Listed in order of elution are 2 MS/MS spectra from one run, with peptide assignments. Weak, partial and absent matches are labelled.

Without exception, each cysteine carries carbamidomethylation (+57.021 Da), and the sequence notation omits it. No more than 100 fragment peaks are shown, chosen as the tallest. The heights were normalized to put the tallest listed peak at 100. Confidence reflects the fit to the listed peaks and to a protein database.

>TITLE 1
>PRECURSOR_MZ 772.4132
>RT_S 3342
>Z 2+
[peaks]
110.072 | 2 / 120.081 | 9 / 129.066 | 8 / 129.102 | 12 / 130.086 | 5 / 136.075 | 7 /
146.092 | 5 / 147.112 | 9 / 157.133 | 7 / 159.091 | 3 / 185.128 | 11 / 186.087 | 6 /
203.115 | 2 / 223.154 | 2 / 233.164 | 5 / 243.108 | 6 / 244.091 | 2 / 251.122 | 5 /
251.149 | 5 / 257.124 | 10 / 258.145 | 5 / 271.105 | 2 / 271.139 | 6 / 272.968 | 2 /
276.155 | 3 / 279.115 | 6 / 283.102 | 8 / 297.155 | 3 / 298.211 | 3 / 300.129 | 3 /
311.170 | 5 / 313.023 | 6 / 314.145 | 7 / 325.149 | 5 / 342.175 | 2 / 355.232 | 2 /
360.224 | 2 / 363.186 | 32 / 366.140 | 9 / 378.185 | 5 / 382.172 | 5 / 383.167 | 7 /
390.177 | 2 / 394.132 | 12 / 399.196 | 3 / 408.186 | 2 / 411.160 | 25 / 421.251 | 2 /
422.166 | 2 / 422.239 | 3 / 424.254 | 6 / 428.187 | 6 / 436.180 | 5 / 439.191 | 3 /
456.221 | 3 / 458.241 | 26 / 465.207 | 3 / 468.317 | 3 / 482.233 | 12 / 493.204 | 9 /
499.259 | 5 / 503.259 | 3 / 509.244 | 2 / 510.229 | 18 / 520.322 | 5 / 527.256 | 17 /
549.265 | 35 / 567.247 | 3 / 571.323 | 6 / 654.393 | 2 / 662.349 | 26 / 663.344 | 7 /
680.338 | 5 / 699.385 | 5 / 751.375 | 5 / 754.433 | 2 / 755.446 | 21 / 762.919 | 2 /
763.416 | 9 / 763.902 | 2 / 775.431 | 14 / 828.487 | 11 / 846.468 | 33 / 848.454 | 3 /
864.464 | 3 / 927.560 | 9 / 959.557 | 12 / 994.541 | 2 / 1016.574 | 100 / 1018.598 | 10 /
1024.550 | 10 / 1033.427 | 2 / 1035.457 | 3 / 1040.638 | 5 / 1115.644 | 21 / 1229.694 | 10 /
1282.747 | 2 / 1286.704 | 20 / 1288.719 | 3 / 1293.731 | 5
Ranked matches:
- AGQGNVGLALLWSEK isolated at M+1 (high, 90%)
Backbone bonds with an ion: 13 of 14
Peaks accounted for: 129.066 b2 | 129.102 y1-H2O | 130.086 y1-NH3 | 147.112 y1 | 157.133 internal LA-CO | 159.091 immonium W | 185.128 internal LA | 186.087 internal GQ | 243.108 internal GQG | 257.124 b3 | 258.145 y2-H2O | 271.139 internal GNV | 276.155 y2 | 298.211 internal LAL | 300.129 internal QGN | 314.145 b4 | 355.232 internal GLAL | 363.186 y3 | 399.196 internal QGNV | 411.160 b5-NH3 | 428.187 b5 | 499.259 a6 | 509.244 b6-H2O | 510.229 b6-NH3 | 527.256 b6 | 549.265 y4 | 567.247 b7-NH3 | 662.349 y5 | 680.338 b8-NH3 | 751.375 b9-NH3 | 775.431 y6 | 846.468 y7 | 959.557 y8 | 1016.574 y9 | 1115.644 y10 | 1229.694 y11 | 1286.704 y12

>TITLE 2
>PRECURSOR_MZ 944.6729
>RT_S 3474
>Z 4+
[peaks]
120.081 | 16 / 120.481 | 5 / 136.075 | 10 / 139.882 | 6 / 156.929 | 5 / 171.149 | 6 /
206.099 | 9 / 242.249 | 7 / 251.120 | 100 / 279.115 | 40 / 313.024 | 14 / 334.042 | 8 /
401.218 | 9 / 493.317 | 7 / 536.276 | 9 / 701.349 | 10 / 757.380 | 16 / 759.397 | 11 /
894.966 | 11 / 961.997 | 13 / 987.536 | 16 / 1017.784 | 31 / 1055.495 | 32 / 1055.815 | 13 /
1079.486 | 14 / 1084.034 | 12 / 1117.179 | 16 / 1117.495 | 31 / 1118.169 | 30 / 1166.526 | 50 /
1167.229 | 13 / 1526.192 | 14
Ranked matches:
- MFFDALYDEDVVKEDAFYSWESSKDPAEQQGK isolated at M+1 (low, 60%)
Peaks accounted for: 120.081 immonium F | 136.075 immonium Y | 251.120 a2 | 279.115 b2 | 757.380 y7 | 1117.179 y29³⁺

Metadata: Sampled organism(s): Homo sapiens. For digestion, trypsin was used. Which fragmentation method? HCD.